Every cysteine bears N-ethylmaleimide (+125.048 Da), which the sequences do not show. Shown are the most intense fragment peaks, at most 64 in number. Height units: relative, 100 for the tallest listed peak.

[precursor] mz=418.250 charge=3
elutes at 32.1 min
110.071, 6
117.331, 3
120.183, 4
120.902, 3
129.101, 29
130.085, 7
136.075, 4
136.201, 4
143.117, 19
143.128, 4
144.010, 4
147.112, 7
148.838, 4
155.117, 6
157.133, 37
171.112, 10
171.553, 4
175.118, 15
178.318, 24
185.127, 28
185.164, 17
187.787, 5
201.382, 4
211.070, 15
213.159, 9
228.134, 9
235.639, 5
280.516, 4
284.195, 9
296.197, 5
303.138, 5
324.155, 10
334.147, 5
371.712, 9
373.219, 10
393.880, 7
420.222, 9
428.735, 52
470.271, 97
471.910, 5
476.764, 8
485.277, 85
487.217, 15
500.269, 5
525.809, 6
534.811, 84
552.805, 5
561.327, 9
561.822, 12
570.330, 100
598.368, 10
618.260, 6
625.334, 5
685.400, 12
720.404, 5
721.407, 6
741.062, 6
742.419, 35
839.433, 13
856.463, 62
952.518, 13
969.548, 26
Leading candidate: IAVLNGSKPPTR (prob. 99%)
Modified residues: none | Molecular formula: C55H97N17O16 | Matched intensity: 78% | Cleavages seen: 10 of 11 | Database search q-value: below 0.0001 | Neutral mass: 1251.728 Da | Cleavage: one end was not made by the enzyme | Stretches of unproven order: P10-T11
Ion assignments: 175.118 y1, 373.219 y3, 470.271 y4, 235.639 y4^2, 598.368 y5, 685.400 y6, 742.419 y7, 371.712 y7^2, 856.463 y8, 428.735 y8^2, 969.548 y9, 485.277 y9^2, 534.811 y10^2, 570.330 y11^2, 185.127 b2, 284.195 b3, 839.433 y8-17, 420.222 y8-17^2, 952.518 y9-17, 476.764 y9-17^2, 525.809 y10-18^2, 561.327 y11-18^2, 561.822 y11-17^2, 157.133 a2, 143.117 int(AV-28), 171.112 int(AV), 185.164 int(VL-28), 213.159 int(VL), 228.134 int(LN)

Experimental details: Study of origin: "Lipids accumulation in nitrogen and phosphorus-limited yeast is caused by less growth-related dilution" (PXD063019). The study covers Yarrowia lipolytica and Rhodotorula toruloides. The sample: strain: IFO0880; material: cells; method: label-free data-dependent acquisition, Orbitrap Fusion Lumos. Enzymatic digestion was performed using trypsin. Note that fragmentation was by HCD.